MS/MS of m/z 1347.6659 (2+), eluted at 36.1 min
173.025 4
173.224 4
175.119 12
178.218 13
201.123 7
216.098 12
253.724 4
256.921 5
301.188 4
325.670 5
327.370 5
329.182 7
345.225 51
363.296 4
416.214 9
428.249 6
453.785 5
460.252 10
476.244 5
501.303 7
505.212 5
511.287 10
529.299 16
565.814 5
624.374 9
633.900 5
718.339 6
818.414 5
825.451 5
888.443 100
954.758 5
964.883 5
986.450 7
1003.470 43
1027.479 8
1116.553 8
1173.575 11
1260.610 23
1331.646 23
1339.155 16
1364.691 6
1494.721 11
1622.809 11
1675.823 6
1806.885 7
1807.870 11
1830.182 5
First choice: TVTNLLSNNDKYASGIN[Deamidated]GIEEDGIR (prob. 0.99)
Modifications: deamidation on N17
Precursor mass error: +1.0 ppm
Bonds covered: 15 of 24
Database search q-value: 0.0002
From protein: YD repeat protein (Fjoh_0606, A5FMC0)
Location: 610-634
Precursor neutral mass: 2693.317 Da
Order not shown by the fragments: T1-V2, T3-N4, L6-D10, G18-I19, G23-I24
Fragment annotation: 175.119 [y1] | 201.123 [b2] | 216.098 [int. TN] | 329.182 [int. TNL] | 345.225 [y3] | 416.214 [b4] | 428.249 [int. VTNL] | 460.252 [y4] | 501.303 [a5] | 511.287 [b5-H2O] | 529.299 [b5] | 624.374 [b6-H2O] | 718.339 [y6] | 825.451 [b8-H2O] | 888.443 [y8] | 986.450 [y9-NH3] | 1003.470 [y9] | 1116.553 [y10] | 1173.575 [y11] | 1260.610 [y12] | 1331.646 [y13] | 1339.155 [precursor-NH3^2] | 1494.721 [y14] | 1622.809 [y15] | 1806.885 [b17]

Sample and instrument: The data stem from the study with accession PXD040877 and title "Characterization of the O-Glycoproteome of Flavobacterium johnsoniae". The sample was obtained from Flavobacterium johnsoniae UW101. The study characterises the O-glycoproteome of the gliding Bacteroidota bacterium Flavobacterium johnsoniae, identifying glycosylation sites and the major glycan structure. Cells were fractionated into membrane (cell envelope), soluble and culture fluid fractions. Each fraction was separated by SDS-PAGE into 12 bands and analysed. Recorded for this sample: strain: UW101; extract: SDS-PAGE gel bands, trypsin digest. The digesting enzyme was trypsin. Instrument of acquisition: Orbitrap Fusion Lumos.